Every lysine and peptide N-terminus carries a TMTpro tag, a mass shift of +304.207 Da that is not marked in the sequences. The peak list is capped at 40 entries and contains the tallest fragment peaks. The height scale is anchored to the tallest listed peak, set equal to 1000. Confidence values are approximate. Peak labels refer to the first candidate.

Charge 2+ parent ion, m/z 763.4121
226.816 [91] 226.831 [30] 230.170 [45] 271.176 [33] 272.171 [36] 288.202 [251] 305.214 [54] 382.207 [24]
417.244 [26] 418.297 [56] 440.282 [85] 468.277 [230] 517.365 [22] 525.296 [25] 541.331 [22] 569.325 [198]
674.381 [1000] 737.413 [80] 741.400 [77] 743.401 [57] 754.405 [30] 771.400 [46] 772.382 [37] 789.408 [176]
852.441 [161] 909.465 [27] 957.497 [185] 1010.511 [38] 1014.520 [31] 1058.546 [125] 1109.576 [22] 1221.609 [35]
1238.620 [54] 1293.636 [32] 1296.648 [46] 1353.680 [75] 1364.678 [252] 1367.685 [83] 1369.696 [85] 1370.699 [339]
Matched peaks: {"y2": 288.202, "y3": 417.244, "y6": 674.381, "y7": 789.408, "y9": 957.497, "y10": 1058.546, "b1": 468.277, "b2": 569.325, "b4": 737.413, "b5": 852.441, "b6": 909.465, "b7": 1010.511, "b8": 1109.576, "b9": 1238.620, "y2-NH3": 271.176, "y7-H2O": 771.400, "y7-NH3": 772.382, "a1": 440.282, "a2": 541.331, "parent-H2O(2+)": 754.405, "whole tag": 305.214}
Peptide call: YTPAN(+0.98)GTVELR
Probability correct: 0.99
Theoretical neutral mass: 1524.8109 Da | Matched intensity: 67% | Bonds covered: 8 of 10 | Neutral mass: 1524.810 Da | Order taken from the database: P3-A4, L10-R11

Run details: Digestion protease: trypsin. Instrument | Orbitrap Fusion Lumos.